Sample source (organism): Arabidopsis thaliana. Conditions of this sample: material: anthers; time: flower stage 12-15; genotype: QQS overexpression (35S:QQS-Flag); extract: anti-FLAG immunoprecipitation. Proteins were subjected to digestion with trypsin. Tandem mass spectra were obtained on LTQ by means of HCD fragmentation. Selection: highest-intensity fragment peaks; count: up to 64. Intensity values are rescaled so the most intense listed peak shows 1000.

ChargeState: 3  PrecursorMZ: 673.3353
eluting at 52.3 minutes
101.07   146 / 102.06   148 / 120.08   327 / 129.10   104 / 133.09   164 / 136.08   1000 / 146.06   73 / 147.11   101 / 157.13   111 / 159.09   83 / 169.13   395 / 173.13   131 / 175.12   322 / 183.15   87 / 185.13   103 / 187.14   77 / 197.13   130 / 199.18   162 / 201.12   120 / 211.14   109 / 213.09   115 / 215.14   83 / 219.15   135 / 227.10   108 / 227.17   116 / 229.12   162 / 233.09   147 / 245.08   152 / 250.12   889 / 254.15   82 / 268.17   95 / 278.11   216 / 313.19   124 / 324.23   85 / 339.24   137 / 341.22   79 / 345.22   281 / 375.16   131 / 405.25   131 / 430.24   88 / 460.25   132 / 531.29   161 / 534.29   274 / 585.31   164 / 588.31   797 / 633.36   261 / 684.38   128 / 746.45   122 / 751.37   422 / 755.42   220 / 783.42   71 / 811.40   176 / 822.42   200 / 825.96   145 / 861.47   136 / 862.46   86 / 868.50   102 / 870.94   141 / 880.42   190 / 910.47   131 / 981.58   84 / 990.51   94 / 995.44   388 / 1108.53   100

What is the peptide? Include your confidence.
NYPPPLEVIDEYGADAVR - confident

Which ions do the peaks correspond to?
102.06 imm. E, 136.08 imm. Y, 175.12 y1+, 183.15 int. PL-CO, 201.12 int. EV-CO, 211.14 int. PL, 229.12 int. EV, 245.08 int. DE, 250.12 a2+, 278.11 b2+, 345.22 y3+, 375.16 b3+, 405.25 int. PPPL, 460.25 y4+, 531.29 y5+, 534.29 int. PPPLE, 588.31 y6+, 633.36 int. PPPLEV, 751.37 y7+, 811.40 b7+, 822.42 y15++, 870.94 y16++, 880.42 y8+, 910.47 b8+, 995.44 y9+, 1108.53 y10+

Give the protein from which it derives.
Isoleucine--tRNA ligase, cytoplasmic (At4g10320, F4JLM5), residues 639 to 656; it is shared, with other genes numbering 4.